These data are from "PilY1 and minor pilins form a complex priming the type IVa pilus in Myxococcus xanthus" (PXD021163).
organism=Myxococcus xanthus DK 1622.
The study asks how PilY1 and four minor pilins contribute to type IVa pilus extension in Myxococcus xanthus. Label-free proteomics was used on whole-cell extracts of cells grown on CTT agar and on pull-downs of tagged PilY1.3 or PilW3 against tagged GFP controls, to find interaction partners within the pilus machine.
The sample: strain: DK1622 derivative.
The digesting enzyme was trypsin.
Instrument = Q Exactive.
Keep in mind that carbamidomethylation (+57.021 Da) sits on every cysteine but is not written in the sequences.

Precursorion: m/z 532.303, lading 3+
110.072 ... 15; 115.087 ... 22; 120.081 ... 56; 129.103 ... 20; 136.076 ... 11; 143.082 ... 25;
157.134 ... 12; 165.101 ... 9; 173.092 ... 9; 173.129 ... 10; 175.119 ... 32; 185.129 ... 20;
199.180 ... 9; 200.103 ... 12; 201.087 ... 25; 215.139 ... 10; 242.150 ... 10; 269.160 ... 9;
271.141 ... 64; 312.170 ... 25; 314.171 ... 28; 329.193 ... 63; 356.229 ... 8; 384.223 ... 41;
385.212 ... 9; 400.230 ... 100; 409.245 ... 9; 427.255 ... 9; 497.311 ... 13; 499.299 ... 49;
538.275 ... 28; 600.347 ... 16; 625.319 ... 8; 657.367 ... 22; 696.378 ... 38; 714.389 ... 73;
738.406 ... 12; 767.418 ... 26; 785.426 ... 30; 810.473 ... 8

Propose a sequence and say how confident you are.
AAQLIAELAGGTVAPGR
Chance of being right: 0.99
Also possible: none

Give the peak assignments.
y1 175.119 | y3 329.193 | y3++ 165.101 | y4 400.230 | y5 499.299 | y6 600.347 | y7 657.367 | y8 714.389 | y9 785.426 | b2 143.082 | b3 271.141 | b4 384.223 | b5 497.311 | b8 810.473 | y3-NH3 312.170 | y8-H2O 696.378 | y9-H2O 767.418 | a2 115.087 | a4 356.229 | internal IA-CO 157.134 | internal AE-CO 173.092 | internal IA 185.129 | internal AQ 200.103 | internal AE 201.087 | internal QL 242.150 | internal IAE 314.171 | internal AELA 385.212 | internal LIAE 427.255